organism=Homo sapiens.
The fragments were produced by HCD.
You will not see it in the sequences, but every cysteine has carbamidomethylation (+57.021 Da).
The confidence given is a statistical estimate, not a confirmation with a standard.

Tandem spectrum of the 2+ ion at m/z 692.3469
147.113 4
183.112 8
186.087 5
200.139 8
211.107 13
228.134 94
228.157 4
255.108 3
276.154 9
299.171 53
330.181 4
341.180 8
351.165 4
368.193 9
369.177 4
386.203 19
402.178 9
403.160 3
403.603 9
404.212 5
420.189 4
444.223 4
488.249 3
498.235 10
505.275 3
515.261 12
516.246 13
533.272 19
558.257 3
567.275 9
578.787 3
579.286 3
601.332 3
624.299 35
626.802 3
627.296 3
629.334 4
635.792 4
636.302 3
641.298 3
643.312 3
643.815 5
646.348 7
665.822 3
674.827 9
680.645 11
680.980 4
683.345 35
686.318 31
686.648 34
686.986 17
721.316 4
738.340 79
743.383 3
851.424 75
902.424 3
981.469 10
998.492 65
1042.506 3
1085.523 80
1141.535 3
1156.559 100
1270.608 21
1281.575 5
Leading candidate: INASFINGYQEK (prob. 0.99)
PTMs: none; Monoisotopic mass: 1382.6830 Da; Backbone bonds with an ion: 11 of 11; Source protein: Receptor-type tyrosine-protein phosphatase alpha (PTPRA, P18433); Position in protein: 296-307; Protein's organism: Homo sapiens; Observed mass: 1382.679 Da; Order taken from the database: none
Peaks accounted for:
- 1156.56: y10
- 228.13: b2
- 1085.52: y9
- 738.34: y6
- 851.42: y7
- 998.49: y8
- 299.17: b3
- 683.35: parent-H2O^2
- 624.30: y5
- 1270.61: y11
- 533.27: b5
- 386.20: b4
- 211.11: b2-NH3
- 516.25: b5-NH3
- 515.26: b5-H2O
- 981.47: y8-NH3
- 276.15: y2
- 368.19: b4-H2O
- 567.28: y4
- 200.14: a2
- 646.35: b6
- 186.09: int NA
- 404.21: y3
- 629.33: b6-NH3
- 147.11: y1
- 369.18: b4-NH3
- 420.19: int NASF
- 721.32: y6-NH3
- 579.29: y10^2 M+1
- 627.30: y11-NH3^2
- 505.28: a5
- 578.79: y10^2
- 626.80: y11-H2O^2